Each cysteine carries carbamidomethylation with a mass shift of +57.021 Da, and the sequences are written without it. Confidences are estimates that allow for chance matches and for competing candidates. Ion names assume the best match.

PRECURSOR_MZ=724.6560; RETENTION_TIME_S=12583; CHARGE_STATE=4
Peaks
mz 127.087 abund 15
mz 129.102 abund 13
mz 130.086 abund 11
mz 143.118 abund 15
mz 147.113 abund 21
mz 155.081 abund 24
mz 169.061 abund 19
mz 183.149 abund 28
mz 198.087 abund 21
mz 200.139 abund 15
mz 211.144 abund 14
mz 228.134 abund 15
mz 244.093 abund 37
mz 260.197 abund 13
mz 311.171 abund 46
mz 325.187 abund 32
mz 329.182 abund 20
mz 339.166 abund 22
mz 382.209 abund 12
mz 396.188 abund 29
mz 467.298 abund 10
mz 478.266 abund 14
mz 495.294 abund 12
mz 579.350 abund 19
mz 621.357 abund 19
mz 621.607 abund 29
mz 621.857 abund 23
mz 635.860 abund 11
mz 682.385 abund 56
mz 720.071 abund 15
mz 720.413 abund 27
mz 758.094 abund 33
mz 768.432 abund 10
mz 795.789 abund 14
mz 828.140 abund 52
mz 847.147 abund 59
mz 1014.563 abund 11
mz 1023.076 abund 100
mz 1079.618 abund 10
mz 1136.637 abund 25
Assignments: 147.113 (y1 +K); 260.197 (y2 +L); 579.350 (y5 +YGV); 768.432 (y13 2+); 1023.076 (y18 2+); 682.385 (y18 3+); 1079.618 (y19 2+ +I); 1136.637 (y20 2+ +N); 758.094 (y20 3+); 795.789 (y21 3+ +L); 828.140 (y22 3+ +P); 847.147 (y23 3+ +G); 244.093 (b3 +EGG); 129.102 (y1-H2O); 130.086 (y1-NH3); 1014.563 (y18-NH3 2+); 169.061 (b2-H2O); 339.166 (b4-H2O); 396.188 (b5-H2O); 127.087 (int. GP-CO); 155.081 (int. GP); 183.149 (int. PL-CO); 200.139 (int. LN-CO); 211.144 (int. PL); 228.134 (int. LN); 325.187 (int. PLN); 382.209 (int. GPLN)
Top hit: EGGLGPLNIPLLADVTRRLSEDYGVLK - very likely
Modifications: none
Cleavages seen: 11 of 26
From protein: Peroxiredoxin-2 (PRDX2, P32119)
Species: Homo sapiens
Order not fixed by the main ion series: E1-G3, P10-D14, V15-D22, Y23-V25

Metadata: Sample from Homo sapiens. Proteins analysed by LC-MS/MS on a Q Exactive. Sample conditions: method: Q Exactive, LC-MS/MS. Digestion of the proteins employed trypsin. Fragmentation mode: HCD.